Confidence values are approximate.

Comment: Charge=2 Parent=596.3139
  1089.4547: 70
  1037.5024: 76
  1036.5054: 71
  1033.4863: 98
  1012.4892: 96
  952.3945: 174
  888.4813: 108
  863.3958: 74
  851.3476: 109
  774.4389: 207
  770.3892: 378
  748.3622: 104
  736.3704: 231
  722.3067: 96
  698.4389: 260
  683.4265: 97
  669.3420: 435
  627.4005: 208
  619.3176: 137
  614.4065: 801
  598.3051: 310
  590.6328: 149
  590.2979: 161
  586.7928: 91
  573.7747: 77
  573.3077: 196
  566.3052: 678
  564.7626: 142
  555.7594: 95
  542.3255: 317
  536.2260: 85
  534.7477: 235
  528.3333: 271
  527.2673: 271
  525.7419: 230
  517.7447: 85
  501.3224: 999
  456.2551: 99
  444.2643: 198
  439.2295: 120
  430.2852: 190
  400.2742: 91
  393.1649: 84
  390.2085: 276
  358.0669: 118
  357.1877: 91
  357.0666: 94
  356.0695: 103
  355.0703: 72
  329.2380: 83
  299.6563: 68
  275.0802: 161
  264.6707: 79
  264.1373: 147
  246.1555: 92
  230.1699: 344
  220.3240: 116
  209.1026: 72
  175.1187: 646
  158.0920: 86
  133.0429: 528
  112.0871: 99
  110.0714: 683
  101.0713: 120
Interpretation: (+229.16)-VDEYPPSR (confidence 0.99)
PTMs: a TMT 6/10/11-plex tag on the N-terminus
Precursor mass error: -0.2 ppm
Matched intensity: 18%
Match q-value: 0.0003
Measured neutral mass: 1190.613 Da
Peak assignments: 175.1187 -> y1, 456.2551 -> y4, 619.3176 -> y5, 748.3622 -> y6, 863.3958 -> y7, 329.2380 -> b1, 444.2643 -> b2, 573.3077 -> b3, 736.3704 -> b4, 158.0920 -> y1-NH3, 439.2295 -> y4-NH3, 112.0871 -> Imm-R-NH3, 230.1699 -> cleaved tag

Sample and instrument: Origin (species): Oceanidesulfovibrio marinus. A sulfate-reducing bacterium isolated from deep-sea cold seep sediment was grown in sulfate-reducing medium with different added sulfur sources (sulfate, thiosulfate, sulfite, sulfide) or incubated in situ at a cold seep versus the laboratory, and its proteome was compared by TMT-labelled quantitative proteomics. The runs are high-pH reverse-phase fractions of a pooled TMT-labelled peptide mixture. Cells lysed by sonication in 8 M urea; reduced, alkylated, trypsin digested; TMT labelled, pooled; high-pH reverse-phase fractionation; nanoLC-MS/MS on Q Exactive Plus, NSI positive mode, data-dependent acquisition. Sample details: run type: fraction series; strain: CS1; material: cells. The protease used was trypsin. For these measurements the instrument was Q Exactive Plus and fragmentation was done by HCD.